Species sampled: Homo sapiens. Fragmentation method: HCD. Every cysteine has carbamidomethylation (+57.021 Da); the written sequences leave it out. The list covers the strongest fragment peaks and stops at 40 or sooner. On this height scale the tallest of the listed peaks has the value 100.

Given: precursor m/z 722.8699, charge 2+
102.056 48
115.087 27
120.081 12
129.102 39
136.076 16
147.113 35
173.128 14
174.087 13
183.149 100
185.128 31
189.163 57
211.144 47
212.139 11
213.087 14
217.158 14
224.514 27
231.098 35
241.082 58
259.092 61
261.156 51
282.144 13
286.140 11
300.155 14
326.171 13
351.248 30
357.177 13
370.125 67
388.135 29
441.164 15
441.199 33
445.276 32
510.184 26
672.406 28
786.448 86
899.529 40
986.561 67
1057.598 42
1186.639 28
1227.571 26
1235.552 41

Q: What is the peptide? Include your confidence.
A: EEEASINLNAINK, probability 99%

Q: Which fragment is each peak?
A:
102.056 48 a1
115.087 27 ?
120.081 12 ?
129.102 39 y1-H2O
136.076 16 ?
147.113 35 y1
173.128 14 ?
174.087 13 ?
183.149 100 ?
185.128 31 internal AI
189.163 57 ?
211.144 47 ?
212.139 11 ?
213.087 14 ?
217.158 14 ?
224.514 27 ?
231.098 35 a2
241.082 58 b2-H2O
259.092 61 b2
261.156 51 y2
282.144 13 ?
286.140 11 ?
300.155 14 ?
326.171 13 ?
351.248 30 ?
357.177 13 ?
370.125 67 b3-H2O
388.135 29 b3
441.164 15 b4-H2O
441.199 33 ?
445.276 32 y4
510.184 26 ?
672.406 28 y6
786.448 86 y7
899.529 40 y8
986.561 67 y9
1057.598 42 y10
1186.639 28 y11
1227.571 26 ?
1235.552 41 ?

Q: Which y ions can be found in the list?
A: y1, y2, y4, y6, y7, y8, y9, y10 and y11.